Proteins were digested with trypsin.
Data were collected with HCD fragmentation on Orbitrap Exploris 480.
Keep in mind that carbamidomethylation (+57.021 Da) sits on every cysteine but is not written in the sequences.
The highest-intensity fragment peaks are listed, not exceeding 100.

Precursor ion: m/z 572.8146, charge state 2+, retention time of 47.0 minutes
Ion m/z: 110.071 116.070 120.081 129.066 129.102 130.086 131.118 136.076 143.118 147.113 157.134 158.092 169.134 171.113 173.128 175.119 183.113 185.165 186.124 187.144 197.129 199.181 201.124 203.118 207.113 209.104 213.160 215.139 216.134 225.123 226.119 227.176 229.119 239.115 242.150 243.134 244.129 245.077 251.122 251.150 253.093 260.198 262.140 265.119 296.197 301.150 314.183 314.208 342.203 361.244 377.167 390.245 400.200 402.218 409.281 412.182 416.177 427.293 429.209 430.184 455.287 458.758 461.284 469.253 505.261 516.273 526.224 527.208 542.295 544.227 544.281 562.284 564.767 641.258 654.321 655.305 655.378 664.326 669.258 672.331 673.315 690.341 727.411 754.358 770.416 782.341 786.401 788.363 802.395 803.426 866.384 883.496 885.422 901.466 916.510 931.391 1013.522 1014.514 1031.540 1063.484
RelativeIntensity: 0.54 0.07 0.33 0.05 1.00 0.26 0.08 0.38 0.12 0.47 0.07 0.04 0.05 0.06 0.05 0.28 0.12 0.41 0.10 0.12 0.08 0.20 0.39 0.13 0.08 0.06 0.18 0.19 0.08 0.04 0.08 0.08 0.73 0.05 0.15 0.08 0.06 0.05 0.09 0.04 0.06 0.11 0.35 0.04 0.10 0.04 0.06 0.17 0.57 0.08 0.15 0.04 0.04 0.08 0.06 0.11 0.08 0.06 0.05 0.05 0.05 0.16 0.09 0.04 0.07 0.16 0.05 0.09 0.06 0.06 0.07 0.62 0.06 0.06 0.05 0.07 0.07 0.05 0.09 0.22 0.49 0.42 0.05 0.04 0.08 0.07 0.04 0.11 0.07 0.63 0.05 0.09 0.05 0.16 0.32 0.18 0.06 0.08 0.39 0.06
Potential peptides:
#1 IDLLQGKDDK: 99%
Chemical formula: C49H85N13O18 | Explained intensity: 57% | Neutral mass: 1143.615 Da | Order taken from the database: none
Assignments: y(1)-H2O = 129.102 | y(1)-NH3 = 130.086 | y(1) = 147.113 | internal GK = 186.124 | internal LL-CO = 199.181 | a(2) = 201.124 | internal LL = 227.176 | b(2) = 229.119 | internal LQ = 242.150 | y(2)-H2O = 244.129 | y(2) = 262.140 | internal GKD = 301.150 | internal QGK = 314.183 | a(3) = 314.208 | b(3) = 342.203 | y(3) = 377.167 | y(7)²⁺ = 402.218 | internal GKDD = 416.177 | a(4) = 427.293 | internal QGKD = 429.209 | b(4) = 455.287 | y(8)²⁺ = 458.758 | y(4) = 505.261 | y(9)²⁺ = 516.273 | y(5) = 562.284 | y(6)-H2O = 672.331 | y(6)-NH3 = 673.315 | y(6) = 690.341 | y(7)-NH3 = 786.401 | y(7) = 803.426 | b(8) = 883.496 | y(8) = 916.510 | y(9)-H2O = 1013.522 | y(9)-NH3 = 1014.514 | y(9) = 1031.540